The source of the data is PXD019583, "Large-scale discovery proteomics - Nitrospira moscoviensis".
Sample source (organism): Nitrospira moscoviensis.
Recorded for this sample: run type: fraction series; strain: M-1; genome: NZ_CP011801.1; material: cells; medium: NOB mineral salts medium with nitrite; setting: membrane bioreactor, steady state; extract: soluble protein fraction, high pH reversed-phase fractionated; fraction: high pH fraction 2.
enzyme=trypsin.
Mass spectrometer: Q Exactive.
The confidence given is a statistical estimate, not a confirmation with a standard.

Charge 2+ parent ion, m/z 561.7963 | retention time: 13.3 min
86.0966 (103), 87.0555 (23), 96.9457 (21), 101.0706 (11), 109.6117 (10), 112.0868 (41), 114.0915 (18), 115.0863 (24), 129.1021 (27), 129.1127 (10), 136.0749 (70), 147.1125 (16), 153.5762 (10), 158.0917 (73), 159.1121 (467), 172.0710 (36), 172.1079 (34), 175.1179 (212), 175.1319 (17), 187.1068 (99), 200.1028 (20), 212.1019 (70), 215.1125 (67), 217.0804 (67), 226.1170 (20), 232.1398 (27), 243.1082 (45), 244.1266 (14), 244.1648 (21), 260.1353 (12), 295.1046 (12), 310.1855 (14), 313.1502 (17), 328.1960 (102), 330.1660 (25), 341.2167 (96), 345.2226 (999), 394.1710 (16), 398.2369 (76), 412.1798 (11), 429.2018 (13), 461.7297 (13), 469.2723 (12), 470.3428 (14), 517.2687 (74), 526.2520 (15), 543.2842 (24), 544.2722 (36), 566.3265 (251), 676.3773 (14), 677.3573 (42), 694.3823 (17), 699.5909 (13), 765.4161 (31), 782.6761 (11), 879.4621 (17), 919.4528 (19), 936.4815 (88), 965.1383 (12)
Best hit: SVGNAQPAGPPK
How sure: firm, 99%
Modifications: none
Formula: C48H79N15O16
Share of listed intensity explained: 38%
Backbone bonds with an ion: 10 of 11
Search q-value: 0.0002
Observed mass: 1121.578 Da
Ion assignments: 147.1125 (y1), 244.1648 (y2), 341.2167 (y3), 398.2369 (y4), 469.2723 (y5), 566.3265 (y6), 694.3823 (y7), 765.4161 (y8), 879.4621 (y9), 936.4815 (y10), 187.1068 (b2), 244.1266 (b3), 429.2018 (b5), 129.1021 (y1-H2O), 677.3573 (y7-NH3), 919.4528 (y10-NH3), 226.1170 (b3-H2O), 412.1798 (b5-NH3), 159.1121 (a2), 243.1082 (int GNA), 87.0555 (imm(N)), 101.0706 (imm(Q))